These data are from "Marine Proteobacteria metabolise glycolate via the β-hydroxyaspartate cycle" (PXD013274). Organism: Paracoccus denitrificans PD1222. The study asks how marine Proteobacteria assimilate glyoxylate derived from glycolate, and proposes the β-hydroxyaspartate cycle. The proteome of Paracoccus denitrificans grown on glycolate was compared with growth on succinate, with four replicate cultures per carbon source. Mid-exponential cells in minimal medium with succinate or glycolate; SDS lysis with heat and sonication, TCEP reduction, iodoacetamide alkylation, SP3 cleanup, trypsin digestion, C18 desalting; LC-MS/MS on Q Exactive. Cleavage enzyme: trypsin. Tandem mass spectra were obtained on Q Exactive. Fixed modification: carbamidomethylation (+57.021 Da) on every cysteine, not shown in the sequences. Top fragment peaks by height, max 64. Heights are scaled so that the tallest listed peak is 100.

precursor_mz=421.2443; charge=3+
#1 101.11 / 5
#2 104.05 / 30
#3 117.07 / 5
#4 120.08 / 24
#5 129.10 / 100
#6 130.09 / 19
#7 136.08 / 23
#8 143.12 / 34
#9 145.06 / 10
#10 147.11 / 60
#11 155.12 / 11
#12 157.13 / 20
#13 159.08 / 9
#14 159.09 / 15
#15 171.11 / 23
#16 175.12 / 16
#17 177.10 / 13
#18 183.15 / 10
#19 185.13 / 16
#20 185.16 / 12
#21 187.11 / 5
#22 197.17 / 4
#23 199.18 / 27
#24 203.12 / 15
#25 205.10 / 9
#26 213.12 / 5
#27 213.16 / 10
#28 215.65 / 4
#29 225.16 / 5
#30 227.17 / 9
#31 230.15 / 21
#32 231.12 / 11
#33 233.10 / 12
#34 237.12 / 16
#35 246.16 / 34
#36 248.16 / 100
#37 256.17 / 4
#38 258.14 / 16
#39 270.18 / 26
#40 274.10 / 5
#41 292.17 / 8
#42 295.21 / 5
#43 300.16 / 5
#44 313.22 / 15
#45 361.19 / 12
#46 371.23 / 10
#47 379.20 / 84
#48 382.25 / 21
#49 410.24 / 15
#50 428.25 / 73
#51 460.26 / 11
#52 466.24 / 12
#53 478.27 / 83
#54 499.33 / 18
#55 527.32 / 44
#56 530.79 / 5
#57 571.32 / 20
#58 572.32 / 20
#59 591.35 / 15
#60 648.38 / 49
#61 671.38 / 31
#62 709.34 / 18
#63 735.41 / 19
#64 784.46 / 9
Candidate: KLADVSGLVMTK
Estimated confidence: firm
Competing matches: none found
Formula: C55H100N14O17S | Theoretical neutral mass: 1260.7112 Da | Matched intensity: 75% | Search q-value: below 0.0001
Assignments:
  129.10 y1-18
  248.16 y2
  379.20 y3
  478.27 y4
  428.25 b4
  147.11 y1
  648.38 y6
  527.32 b5
  143.12 internal-GL-28
  671.38 b7
  104.05 imm M
  270.18 internal-GLV
  171.11 internal-GL
  230.15 y2-18
  157.13 internal-LA-28
  735.41 y7
  130.09 y1-17
  499.33 a5
  258.14 internal-SGL
  185.13 internal-LA
  203.12 internal-VM-28
  410.24 b4-18
  313.22 b3
  591.35 y5
  233.10 internal-MT
  361.19 y3-18
  185.16 internal-LV-28
  231.12 internal-VM
  460.26 y4-18
  145.06 internal-SG
  213.16 internal-LV
  784.46 b8
  205.10 internal-MT-28
  300.16 internal-LAD
  295.21 b3-18
  101.11 a1
  187.11 internal-VS
  225.16 b2-17
  117.07 internal-SG-28